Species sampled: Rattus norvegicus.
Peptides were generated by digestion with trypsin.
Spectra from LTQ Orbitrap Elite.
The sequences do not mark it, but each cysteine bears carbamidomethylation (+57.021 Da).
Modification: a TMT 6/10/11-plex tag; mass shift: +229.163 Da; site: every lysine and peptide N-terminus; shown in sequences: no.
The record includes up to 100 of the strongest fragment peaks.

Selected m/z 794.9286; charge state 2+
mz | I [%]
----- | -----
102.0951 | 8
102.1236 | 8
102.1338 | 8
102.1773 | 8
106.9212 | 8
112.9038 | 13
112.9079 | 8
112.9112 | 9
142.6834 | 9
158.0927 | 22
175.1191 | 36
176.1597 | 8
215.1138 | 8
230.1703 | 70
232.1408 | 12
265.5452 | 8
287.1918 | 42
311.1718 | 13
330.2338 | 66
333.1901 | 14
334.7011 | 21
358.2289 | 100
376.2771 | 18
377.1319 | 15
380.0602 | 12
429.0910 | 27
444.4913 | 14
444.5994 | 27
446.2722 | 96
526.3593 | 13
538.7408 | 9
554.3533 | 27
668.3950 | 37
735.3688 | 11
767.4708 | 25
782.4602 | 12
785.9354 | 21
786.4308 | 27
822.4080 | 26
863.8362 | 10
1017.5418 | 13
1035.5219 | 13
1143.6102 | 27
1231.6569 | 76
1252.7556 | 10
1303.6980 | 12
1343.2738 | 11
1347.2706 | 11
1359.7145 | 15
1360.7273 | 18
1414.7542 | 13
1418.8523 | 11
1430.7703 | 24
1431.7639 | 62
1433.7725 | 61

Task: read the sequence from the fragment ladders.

Precursor record: m/z 794.9286 | charge 2+ | neutral mass 1587.843 Da.

y fragments, read from the C-terminus, starting with one water and one proton (19.018):
y1 175.1191: +156.1013 = R
y2 232.1408: +57.0217 = G
y3 333.1901: +101.0493 = T
y4 446.2722: +113.0821 = L/I
y(n) 735.3688: +289.0966 = a gap, left open
y(n) 822.4080: +87.0392 = S
y(n) 1035.5219: +213.1139 = a gap consistent with G + R, or N + V
y(n) 1231.6569: +196.1350 = a gap consistent with P + V
Last y ion to MH+: 357.19 = a gap, left open

b-ion series, N-terminus onward, starting at 1.007 (a proton):
b1 287.1918: +286.1845 = G with the terminal +229.16
b2 358.2289: +71.0371 = A
b4 554.3533: +196.1244 = a gap consistent with P + V
b5 668.3950: +114.0417 = N
b6 767.4708: +99.0758 = V
b(n) 1143.6102: +376.1394 = a gap, left open
b(n) 1414.7542: +271.1440 = a gap consistent with D + R
From the final b ion to the full peptide (MH+, water subtracted): 156.09 = R

From these steps alone: GA<gap 196.1244>NVS<gap 289.0966>LTGR. Each L may be isoleucine.

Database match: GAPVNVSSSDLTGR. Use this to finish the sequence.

196.1244 = PV (calculated 196.121)
289.0966 = SSD (calculated 289.091)
The peptide's calculated mass is 1587.842 Da.

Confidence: 0.99
Ions assigned:
- y1 +R, 175.12
- y2 +G, 232.14
- y3 +T, 333.19
- y4 +L, 446.27
- y7 +SSD, 735.37
- y8 +S, 822.41
- y10 +NV, 1035.52
- y12 +PV, 1231.66
- b1 +G, 287.19
- b2 +A, 358.23
- b4 +PV, 554.35
- b5 +N, 668.40
- b6 +V, 767.47
- b10, 1143.61
- b13 +LTG, 1414.75
- y1-NH3, 158.09
- y2-NH3, 215.11
- a2, 330.23
- a4, 526.36
- precursor-H2O^2, 785.94
- precursor-NH3^2, 786.43
- int(PVN), 311.17
- int(SSSD), 377.13
- intact tag, 230.17